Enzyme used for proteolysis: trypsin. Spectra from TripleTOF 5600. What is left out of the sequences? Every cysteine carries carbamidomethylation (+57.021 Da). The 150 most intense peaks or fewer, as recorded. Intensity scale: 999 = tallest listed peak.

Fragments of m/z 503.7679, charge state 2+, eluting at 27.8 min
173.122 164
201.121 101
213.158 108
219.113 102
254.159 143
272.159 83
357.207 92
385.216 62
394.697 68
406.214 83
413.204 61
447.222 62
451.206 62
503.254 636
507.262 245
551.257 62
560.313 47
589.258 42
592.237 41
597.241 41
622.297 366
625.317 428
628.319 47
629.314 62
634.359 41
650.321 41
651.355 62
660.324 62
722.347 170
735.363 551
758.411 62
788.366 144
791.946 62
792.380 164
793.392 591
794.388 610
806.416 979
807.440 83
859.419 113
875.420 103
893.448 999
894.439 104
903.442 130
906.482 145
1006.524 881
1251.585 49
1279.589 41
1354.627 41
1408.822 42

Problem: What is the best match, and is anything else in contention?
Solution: ISALDTCVK, probability 99%

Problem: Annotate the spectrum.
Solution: b2 = 201.121 | b3 = 272.159 | y7-H2O²⁺ = 394.697 | y3 = 406.214 | y8²⁺ = 447.222 | y4 = 507.262 | y5 = 622.297 | y6 = 735.363 | y7 = 806.416 | y8-H2O = 875.420 | y8 = 893.448 | precursor = 1006.524

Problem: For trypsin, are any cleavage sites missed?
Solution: Zero missed sites.

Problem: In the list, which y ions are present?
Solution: y3, y4, y5, y6, y7 and y8.

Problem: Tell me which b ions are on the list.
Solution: b2 and b3.

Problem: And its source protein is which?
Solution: Plasmalemma vesicle-associated protein (Plvap, Q91VC4), residues 380 to 388.